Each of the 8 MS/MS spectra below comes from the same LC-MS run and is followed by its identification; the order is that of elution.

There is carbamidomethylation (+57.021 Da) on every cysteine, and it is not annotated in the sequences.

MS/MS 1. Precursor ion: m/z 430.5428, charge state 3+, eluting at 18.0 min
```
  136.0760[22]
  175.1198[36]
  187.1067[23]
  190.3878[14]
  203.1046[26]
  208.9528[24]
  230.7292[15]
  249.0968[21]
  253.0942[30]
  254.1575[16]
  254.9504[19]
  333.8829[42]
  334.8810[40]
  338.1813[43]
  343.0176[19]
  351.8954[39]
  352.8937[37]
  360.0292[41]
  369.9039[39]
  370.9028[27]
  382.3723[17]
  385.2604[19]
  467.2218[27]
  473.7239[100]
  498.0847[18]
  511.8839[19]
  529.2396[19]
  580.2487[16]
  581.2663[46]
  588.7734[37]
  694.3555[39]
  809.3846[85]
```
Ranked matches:
1. ITEHDINEYR, high, 99%
PTMs: none
Monoisotopic mass: 1288.6048 Da
Precursor mass error: +1.4 ppm
Cleavages seen: 8 of 9
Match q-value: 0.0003
Residues the ladder does not order: T2-E3
Marked peaks:
* 136.0760 = imm. Y
* 175.1198 = y1
* 253.0942 = int HD
* 338.1813 = y2
* 467.2218 = y3
* 473.7239 = y7++
* 529.2396 = y8-H2O++
* 580.2487 = y9-NH3++
* 581.2663 = y4
* 588.7734 = y9++
* 694.3555 = y5
* 809.3846 = y6

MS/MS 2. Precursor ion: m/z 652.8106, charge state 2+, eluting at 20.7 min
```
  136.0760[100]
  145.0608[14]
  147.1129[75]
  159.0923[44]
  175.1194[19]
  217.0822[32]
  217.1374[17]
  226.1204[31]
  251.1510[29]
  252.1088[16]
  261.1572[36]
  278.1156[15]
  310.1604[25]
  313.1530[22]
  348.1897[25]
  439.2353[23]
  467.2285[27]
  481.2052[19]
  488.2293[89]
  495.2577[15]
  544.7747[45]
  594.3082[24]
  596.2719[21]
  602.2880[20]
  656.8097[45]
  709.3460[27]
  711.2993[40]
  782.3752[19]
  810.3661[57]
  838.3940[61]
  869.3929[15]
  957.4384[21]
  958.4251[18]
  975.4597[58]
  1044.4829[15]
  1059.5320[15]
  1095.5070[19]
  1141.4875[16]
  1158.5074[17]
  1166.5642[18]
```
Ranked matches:
1. TDIHEDVFSNK, high, 99%
PTMs: none
Monoisotopic mass: 1303.6044 Da
Precursor mass error: +1.7 ppm
Cleavages seen: 10 of 10
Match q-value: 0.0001
Residues the ladder does not order: none
Marked peaks:
* 147.1129 = y1
* 217.0822 = b2
* 251.1510 = int IH
* 261.1572 = y2
* 348.1897 = y3
* 439.2353 = a4
* 467.2285 = b4
* 481.2052 = int HEDV
* 488.2293 = y8++
* 495.2577 = y4
* 544.7747 = y9++
* 596.2719 = b5
* 602.2880 = y10++
* 709.3460 = y6
* 711.2993 = b6
* 782.3752 = a7
* 810.3661 = b7
* 838.3940 = y7
* 957.4384 = b8
* 958.4251 = y8-NH3
* 975.4597 = y8
* 1044.4829 = b9
* 1141.4875 = b10-NH3
* 1158.5074 = b10

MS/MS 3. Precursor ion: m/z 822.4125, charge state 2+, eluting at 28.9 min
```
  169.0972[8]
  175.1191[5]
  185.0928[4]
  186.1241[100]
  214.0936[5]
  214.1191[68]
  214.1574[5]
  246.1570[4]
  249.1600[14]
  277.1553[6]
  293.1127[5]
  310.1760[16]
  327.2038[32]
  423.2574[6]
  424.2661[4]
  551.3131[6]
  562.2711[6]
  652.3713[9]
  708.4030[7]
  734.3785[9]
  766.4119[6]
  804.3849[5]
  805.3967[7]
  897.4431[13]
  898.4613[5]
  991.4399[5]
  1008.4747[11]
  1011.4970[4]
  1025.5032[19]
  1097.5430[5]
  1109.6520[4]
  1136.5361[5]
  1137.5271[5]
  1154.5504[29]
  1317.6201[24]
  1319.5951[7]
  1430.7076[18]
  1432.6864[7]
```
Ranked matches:
1. NVLYEQMNTQLYK, high, 99%
PTMs: none
Monoisotopic mass: 1642.8025 Da
Precursor mass error: +4.8 ppm
Cleavages seen: 10 of 12
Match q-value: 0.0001
Residues the ladder does not order: N1-V2, Y12-K13
Marked peaks:
* 186.1241 = a2
* 214.1191 = b2
* 249.1600 = int LY-CO
* 277.1553 = int LY
* 293.1127 = int YE
* 310.1760 = y2
* 327.2038 = b3
* 423.2574 = y3
* 551.3131 = y4
* 652.3713 = y5
* 766.4119 = y6
* 897.4431 = y7
* 1008.4747 = y8-NH3
* 1025.5032 = y8
* 1136.5361 = y9-H2O
* 1137.5271 = y9-NH3
* 1154.5504 = y9
* 1317.6201 = y10
* 1430.7076 = y11

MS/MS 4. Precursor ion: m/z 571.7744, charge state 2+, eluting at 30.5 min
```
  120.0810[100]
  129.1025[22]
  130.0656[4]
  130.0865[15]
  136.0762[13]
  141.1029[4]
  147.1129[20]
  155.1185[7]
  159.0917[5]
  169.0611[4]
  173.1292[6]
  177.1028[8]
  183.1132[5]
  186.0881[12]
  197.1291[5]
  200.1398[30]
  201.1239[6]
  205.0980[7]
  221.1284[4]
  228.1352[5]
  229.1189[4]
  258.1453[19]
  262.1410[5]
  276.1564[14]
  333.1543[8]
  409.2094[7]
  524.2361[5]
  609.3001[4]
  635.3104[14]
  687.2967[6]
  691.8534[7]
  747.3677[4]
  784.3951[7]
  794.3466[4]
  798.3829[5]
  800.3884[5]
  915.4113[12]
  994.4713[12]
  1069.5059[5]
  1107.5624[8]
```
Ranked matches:
1. NIDIYDFDK, high, 99%
PTMs: none
Monoisotopic mass: 1141.5292 Da
Precursor mass error: +4.5 ppm
Cleavages seen: 7 of 8
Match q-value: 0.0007
Residues the ladder does not order: N1-I2
Marked peaks:
* 120.0810 = imm. F
* 129.1025 = y1-H2O
* 130.0865 = y1-NH3
* 136.0762 = imm. Y
* 147.1129 = y1
* 200.1398 = a2
* 201.1239 = int ID-CO
* 228.1352 = b2
* 229.1189 = int ID
* 262.1410 = y2
* 409.2094 = y3
* 524.2361 = y4
* 687.2967 = y5
* 800.3884 = y6
* 915.4113 = y7

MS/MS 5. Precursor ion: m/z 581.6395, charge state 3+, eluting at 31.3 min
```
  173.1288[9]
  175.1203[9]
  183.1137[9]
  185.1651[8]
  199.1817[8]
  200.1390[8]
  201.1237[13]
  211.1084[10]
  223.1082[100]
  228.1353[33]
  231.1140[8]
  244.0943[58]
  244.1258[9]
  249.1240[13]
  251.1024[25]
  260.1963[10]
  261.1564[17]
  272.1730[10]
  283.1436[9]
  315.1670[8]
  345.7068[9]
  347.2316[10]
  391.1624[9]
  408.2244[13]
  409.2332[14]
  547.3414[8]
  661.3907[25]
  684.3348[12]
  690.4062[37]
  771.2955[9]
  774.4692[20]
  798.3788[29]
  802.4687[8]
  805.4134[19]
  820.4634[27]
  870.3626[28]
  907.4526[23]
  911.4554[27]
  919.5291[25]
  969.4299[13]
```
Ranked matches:
1. VPEHYDEVLNSLSIK, fairly high, 90%
PTMs: none
Monoisotopic mass: 1741.8887 Da
Precursor mass error: +4.6 ppm
Cleavages seen: 6 of 14
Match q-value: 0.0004
Residues the ladder does not order: V1-E7, S11-L12, I14-K15
Marked peaks:
* 260.1963 = y2
* 347.2316 = y3
* 547.3414 = y5
* 661.3907 = y6
* 774.4692 = y7
* 870.3626 = b7
* 969.4299 = b8

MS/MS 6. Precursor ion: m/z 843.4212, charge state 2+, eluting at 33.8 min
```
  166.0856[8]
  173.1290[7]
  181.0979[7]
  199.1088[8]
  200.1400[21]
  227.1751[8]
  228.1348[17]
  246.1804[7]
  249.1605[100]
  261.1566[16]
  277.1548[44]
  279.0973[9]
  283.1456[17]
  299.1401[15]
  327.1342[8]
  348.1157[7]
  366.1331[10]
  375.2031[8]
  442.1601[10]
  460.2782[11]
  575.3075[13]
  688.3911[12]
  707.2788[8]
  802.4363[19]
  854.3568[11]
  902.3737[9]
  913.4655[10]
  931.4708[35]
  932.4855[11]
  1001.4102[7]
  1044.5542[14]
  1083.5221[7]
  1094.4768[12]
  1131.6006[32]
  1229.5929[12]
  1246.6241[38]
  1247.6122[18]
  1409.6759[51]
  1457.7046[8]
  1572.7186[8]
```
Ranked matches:
1. IYYDSIENLDDVVK, high, 99%
PTMs: none
Monoisotopic mass: 1684.8196 Da
Precursor mass error: +4.9 ppm
Cleavages seen: 11 of 13
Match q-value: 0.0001
Residues the ladder does not order: D11-V12, V13-K14
Marked peaks:
* 200.1400 = int NL-CO
* 228.1348 = int NL
* 246.1804 = y2
* 249.1605 = a2
* 277.1548 = b2
* 279.0973 = int YD
* 299.1401 = int YY-CO
* 327.1342 = int YY
* 366.1331 = int YDS
* 442.1601 = int YYD
* 460.2782 = y4
* 575.3075 = y5
* 688.3911 = y6
* 802.4363 = y7
* 913.4655 = y8-H2O
* 931.4708 = y8
* 1044.5542 = y9
* 1131.6006 = y10
* 1229.5929 = y11-NH3
* 1246.6241 = y11
* 1409.6759 = y12
* 1572.7186 = y13

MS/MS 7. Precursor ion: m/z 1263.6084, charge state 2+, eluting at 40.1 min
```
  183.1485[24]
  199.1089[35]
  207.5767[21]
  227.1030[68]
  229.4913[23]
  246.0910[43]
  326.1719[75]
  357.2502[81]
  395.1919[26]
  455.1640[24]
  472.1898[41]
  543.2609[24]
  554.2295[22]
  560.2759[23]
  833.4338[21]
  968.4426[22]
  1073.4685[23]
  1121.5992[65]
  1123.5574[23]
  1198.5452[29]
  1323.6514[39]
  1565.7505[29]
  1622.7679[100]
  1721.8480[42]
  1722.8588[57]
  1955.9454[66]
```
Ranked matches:
1. MNPEVSFVGNQSDGFGLDFQPIK, fairly high, 90%
PTMs: none
Monoisotopic mass: 2525.1897 Da
Precursor mass error: +5.0 ppm
Cleavages seen: 9 of 22
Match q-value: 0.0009
Residues the ladder does not order: M1-N2, P3-E4, S6-F7, N10-Q11, S12-D13, G14-Q20, P21-K23
Marked peaks:
* 199.1089 = int PE-CO
* 227.1030 = int PE
* 246.0910 = b2
* 326.1719 = int PEV
* 357.2502 = y3
* 455.1640 = b4-NH3
* 472.1898 = b4
* 554.2295 = b5-NH3
* 1121.5992 = y10
* 1323.6514 = y12
* 1565.7505 = y14
* 1622.7679 = y15
* 1721.8480 = y16
* 1722.8588 = y16 isotope
* 1955.9454 = y18

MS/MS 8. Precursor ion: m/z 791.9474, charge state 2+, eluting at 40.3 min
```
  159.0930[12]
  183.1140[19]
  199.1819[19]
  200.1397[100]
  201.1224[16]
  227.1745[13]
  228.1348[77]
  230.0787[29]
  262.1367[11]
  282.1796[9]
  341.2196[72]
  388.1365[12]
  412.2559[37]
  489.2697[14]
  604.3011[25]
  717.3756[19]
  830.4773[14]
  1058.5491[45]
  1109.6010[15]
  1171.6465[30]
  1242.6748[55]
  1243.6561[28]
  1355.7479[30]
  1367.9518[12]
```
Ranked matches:
1. NLLAINNLIDQVDK, high, 99%
PTMs: none
Monoisotopic mass: 1581.8726 Da
Precursor mass error: +4.8 ppm
Cleavages seen: 9 of 13
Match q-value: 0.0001
Residues the ladder does not order: N1-L2, Q11-V12, D13-K14
Marked peaks:
* 199.1819 = int LL-CO
* 200.1397 = a2
* 227.1745 = int LL
* 228.1348 = b2
* 262.1367 = y2
* 341.2196 = b3
* 412.2559 = b4
* 489.2697 = y4
* 604.3011 = y5
* 717.3756 = y6
* 830.4773 = y7
* 1058.5491 = y9
* 1171.6465 = y10
* 1242.6748 = y11
* 1355.7479 = y12

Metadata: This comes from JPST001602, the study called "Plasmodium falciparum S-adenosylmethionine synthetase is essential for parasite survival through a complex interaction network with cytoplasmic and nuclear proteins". The proteins had been digested by trypsin. Fragmentation used: HCD.